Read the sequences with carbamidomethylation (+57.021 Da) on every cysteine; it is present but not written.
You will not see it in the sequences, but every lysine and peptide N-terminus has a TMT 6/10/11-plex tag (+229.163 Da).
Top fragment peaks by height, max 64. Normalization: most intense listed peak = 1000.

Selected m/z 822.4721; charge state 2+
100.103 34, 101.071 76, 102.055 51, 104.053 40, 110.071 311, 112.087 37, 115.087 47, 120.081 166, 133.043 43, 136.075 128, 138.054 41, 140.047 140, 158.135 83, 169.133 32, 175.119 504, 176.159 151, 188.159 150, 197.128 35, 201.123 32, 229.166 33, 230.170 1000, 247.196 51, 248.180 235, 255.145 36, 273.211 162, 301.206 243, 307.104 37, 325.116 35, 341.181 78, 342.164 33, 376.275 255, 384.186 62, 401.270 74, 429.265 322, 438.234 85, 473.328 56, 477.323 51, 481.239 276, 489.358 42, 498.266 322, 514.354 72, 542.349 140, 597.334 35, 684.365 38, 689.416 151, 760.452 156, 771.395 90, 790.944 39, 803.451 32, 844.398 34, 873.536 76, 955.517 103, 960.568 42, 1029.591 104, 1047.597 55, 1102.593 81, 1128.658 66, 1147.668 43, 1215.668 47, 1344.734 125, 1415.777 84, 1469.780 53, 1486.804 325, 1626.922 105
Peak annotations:
175.12 → y1 +R
498.27 → y4 +PPE
597.33 → y5 +V
684.37 → y6 +S
771.40 → y7 +S
955.52 → y9 +AL
1102.59 → y10 +F
1215.67 → y11 +L
301.21 → b1 +A
429.27 → b2 +Q
542.35 → b3 +L
689.42 → b4 +F
760.45 → b5 +A
873.54 → b6 +L
960.57 → b7 +S
1047.60 → b8 +S
384.19 → y3-NH3
481.24 → y4-NH3
1029.59 → b8-H2O
1128.66 → b9-H2O
273.21 → a1
401.27 → a2
514.35 → a3
169.13 → internal VP-CO
197.13 → internal VP
201.12 → internal LS
101.07 → Q immonium
102.06 → E immonium
112.09 → R-NH3 immonium
120.08 → F immonium
230.17 → whole tag
Likeliest peptide: AQLFALSSVPPER
Certainty: almost certain, 99%
Modified residues: only the fixed ones
Formula: C72[13C]4H123N18[15N]O21
Neutral mass: 1642.930 Da
Residues the ladder does not order: P10-E12

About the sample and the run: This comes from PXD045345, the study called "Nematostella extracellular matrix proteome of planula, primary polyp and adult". Origin (species): Nematostella vectensis. Conditions of this sample: material: decellularized mesoglea (extracellular matrix). Enzyme used for proteolysis: trypsin. Instrument = Q Exactive.